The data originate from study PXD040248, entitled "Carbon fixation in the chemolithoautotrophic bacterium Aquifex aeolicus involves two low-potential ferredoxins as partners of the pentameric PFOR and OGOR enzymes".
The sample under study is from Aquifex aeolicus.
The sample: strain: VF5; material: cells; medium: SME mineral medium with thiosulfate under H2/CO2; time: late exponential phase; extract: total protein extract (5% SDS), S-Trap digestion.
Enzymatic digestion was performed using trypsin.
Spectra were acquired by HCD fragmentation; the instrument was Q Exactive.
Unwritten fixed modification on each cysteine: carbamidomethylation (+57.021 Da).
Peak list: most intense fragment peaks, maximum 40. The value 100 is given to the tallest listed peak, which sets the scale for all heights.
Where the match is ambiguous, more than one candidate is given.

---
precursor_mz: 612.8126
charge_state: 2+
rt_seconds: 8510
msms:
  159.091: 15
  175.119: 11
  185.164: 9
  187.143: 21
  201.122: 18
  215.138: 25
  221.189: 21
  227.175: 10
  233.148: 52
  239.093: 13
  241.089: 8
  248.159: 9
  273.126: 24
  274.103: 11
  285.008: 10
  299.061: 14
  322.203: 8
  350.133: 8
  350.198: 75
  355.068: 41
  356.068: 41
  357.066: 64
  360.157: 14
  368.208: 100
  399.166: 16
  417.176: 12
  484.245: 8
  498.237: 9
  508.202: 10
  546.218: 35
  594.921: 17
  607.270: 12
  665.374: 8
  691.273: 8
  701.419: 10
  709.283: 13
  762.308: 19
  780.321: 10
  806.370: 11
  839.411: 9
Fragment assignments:
ion	m/z
y2 +TL	233.148
b2 +[Formyl]-LM	273.126
b3 +S	360.157
b4 +G	417.176
b5 +E	546.218
b6 +Y	709.283
b7 +A	780.321
y2-H2O	215.138
b4-H2O	399.166
b6-H2O	691.273
b7-H2O	762.308
int(SGE)	274.103
int(GEY)	350.133
Peptide call: [Formyl]-LMSGEYAVITL, highly likely
Modified residues: formylation on the N-terminus | Chemical formula: C55H89N11O18S | Calculated monoisotopic mass: 1223.6108 Da | Mass error: -0.1 ppm | Explained intensity: 30% | Bond coverage: 7 of 10 | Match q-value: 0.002 | Protein: Uncharacterized protein (aq_390, O66711) | Measured neutral mass: 1223.611 Da | Order not shown by the fragments: L1-M2, V8-I9, T10-L11